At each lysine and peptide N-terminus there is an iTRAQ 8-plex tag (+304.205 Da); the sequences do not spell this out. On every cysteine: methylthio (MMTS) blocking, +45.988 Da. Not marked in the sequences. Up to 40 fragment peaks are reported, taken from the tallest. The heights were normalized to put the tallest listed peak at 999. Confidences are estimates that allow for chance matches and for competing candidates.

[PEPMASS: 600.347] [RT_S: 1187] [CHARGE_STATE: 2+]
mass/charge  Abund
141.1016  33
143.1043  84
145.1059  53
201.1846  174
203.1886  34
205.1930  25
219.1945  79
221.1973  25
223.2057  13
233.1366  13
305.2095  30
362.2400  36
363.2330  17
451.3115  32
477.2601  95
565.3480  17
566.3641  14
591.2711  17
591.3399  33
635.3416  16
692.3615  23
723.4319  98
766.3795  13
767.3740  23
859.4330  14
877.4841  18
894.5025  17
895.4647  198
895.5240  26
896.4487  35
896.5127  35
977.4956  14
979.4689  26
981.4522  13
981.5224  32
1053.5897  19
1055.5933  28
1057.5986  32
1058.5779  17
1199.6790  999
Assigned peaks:
  362.2400 b1
  451.3115 y1
  477.2601 b2
  591.3399 precursor-H2O++
  635.3416 b4
  692.3615 b5
  723.4319 y5
Candidate: GDGTGGK - 0.90
Elemental formula: C36[13C]14H86N14[15N]2O17
Theoretical neutral mass: 1198.6767 Da
Cleavages seen: 5 of 6
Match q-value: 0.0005
Protein: Peptidyl-prolyl cis-trans isomerase B (PPIB, P23284)
Protein's organism: Homo sapiens

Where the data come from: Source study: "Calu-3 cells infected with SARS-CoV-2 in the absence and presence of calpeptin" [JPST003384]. Species sampled: Homo sapiens. Sample details: strain: Calu-3; material: cells. The protease here was trypsin. The peptides were measured on TripleTOF 5600.